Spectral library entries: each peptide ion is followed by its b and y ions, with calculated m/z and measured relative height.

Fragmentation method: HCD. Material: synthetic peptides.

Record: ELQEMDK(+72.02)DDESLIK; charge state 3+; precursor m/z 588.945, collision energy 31
147.113 999 y1
187.144 99 y3²⁺
243.134 317 b2
260.197 337 y2
371.193 184 b3
373.281 177 y3
460.313 212 y4
500.235 140 b4
510.266 242 y8²⁺
567.780 53 y9²⁺
631.276 45 b5
704.383 419 y6
746.303 30 b6
819.409 576 y7
946.419 46 b7
1019.526 58 y8
1134.552 134 y9

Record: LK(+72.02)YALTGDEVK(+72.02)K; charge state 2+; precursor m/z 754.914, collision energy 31
147.113 133 y1
314.207 999 b2
347.229 288 y2
424.722 4 y7²⁺
446.297 96 y3
477.271 259 b3
548.308 112 b4
575.340 112 y4
598.314 26 y10²⁺
661.392 33 b5
681.861 2 b11²⁺
690.367 106 y5
747.388 281 y6
762.440 6 b6
819.461 1 b7
848.436 407 y7
934.488 9 b8
961.520 298 y8
1032.557 390 y9
1162.599 23 b10
1195.620 894 y10
1395.737 9 y11

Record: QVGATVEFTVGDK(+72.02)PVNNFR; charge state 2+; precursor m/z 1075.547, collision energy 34
175.119 945 y1
228.134 261 b2
436.230 121 y3
550.273 186 y4
746.394 618 y6
946.510 999 y7
1032.536 128 b10
1118.559 847 y9
1217.627 447 y10
1318.675 634 y11
1465.743 627 y12
1594.786 566 y13
1693.854 276 y14
1794.902 135 y15
1922.961 166 y17

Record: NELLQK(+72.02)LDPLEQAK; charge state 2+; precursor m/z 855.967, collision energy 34
147.113 106 y1
218.150 69 y2
244.093 698 b2
346.208 96 y3
357.177 901 b3
470.261 261 b4
475.251 125 y4
588.335 43 y5
685.388 999 y6
798.436 102 b6
800.415 344 y7
913.499 282 y8
1113.615 319 y9
1241.674 148 y10
1354.758 143 y11

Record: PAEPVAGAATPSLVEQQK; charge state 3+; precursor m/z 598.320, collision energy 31
147.113 999 y1
169.097 604 b2
275.171 145 y2
298.140 796 b3
316.174 217 y5²⁺
372.716 131 y6²⁺
395.193 239 b4
403.230 319 y3
416.232 39 y7²⁺
464.759 94 y8²⁺
515.282 340 y9²⁺
532.273 196 y4
565.298 176 b6
622.320 268 b7
631.341 201 y5
693.357 443 b8
744.425 179 y6
748.409 57 y15²⁺
764.394 406 b9
928.510 628 y8

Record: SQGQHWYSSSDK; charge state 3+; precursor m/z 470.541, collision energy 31
147.113 537 y1
216.098 422 b2
218.606 21 y4²⁺
262.140 199 y2
273.119 60 b3
349.172 170 y3
436.204 422 y4
436.693 8 y7²⁺
444.193 15 b7²⁺
487.709 22 b8²⁺
505.222 999 y8²⁺
523.236 789 y5
531.225 12 b9²⁺
538.237 48 b5
569.252 30 y9²⁺
597.762 747 y10²⁺
686.299 594 y6
872.378 483 y7
974.411 16 b8
1009.437 140 y8

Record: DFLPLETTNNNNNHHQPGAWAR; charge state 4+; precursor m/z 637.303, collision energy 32
175.119 161 y1
252.140 54 y4²⁺
263.103 999 b2
329.177 58 y6²⁺
376.187 169 b3
393.206 33 y7²⁺
461.736 71 y8²⁺
473.239 7 b4
503.272 60 y4
505.903 45 y13³⁺
560.294 145 y5
587.287 112 y10²⁺
611.283 71 y16³⁺
654.297 91 y17³⁺
657.347 509 y6
724.342 499 y19³⁺
785.405 482 y7
812.871 36 b14²⁺
815.372 129 y14²⁺
865.896 21 y15²⁺
916.420 123 y16²⁺
922.464 20 y8
980.941 159 y17²⁺
1031.504 52 b9
1037.484 52 y18²⁺

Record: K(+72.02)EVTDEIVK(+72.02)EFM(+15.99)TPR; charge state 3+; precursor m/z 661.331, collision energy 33
175.119 154 y1
272.172 306 y2
330.166 559 b2
334.165 36 y5²⁺
373.219 258 y3
429.234 469 b3
498.745 156 y7²⁺
520.255 247 y4
530.282 130 b4
548.279 35 y8²⁺
645.309 195 b5
667.323 626 y5
774.352 668 b6
796.366 999 y6
887.436 387 b7
986.504 155 b8
996.482 761 y7
1095.550 276 y8

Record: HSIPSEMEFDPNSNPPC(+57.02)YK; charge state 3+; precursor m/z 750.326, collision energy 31
147.113 154 y1
218.121 11 b4²⁺
225.098 249 b2
310.176 128 y2
332.660 44 y5²⁺
338.182 200 b3
470.207 120 y3
522.267 105 b5
529.734 54 b9²⁺
538.745 315 y9²⁺
567.260 439 y4
587.248 64 b10²⁺
596.259 9 y10²⁺
651.310 416 b6
664.312 999 y5
669.793 22 y11²⁺
736.312 23 b13²⁺
778.355 94 y6
782.350 310 b7
865.387 109 y7
911.393 588 b8
979.430 80 y8
1076.483 327 y9
1173.488 491 b10
1338.578 67 y11
1585.659 7 b14